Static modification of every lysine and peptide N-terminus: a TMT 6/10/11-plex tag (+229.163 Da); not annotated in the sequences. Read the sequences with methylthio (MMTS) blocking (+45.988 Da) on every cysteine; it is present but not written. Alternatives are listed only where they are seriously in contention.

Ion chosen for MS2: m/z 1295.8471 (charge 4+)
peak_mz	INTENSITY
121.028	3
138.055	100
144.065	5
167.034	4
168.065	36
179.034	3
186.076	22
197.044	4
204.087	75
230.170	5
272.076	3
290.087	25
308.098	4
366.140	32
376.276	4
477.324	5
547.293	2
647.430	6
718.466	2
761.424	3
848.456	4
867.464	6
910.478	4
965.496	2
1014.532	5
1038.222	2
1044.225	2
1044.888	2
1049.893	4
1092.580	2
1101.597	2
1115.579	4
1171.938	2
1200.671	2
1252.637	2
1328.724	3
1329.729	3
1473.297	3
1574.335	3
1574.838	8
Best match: no confident match
Neutral mass: 5179.359 Da

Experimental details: Sample organism: Mus musculus. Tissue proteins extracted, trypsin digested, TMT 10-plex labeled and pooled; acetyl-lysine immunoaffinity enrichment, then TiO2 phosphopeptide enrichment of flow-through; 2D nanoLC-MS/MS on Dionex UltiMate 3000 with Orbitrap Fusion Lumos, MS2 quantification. Recorded for this sample: strain: C57BL/6J; material: quadriceps muscle; extract: TiO2 phosphopeptide enrichment (acetyl-lysine flow-through); sex: male; mixed groups: young, aged, aged + Corylin, pooled reference. The protein sample was treated with trypsin for digestion. The mass spectrometer used for acquisition was Orbitrap Fusion Lumos.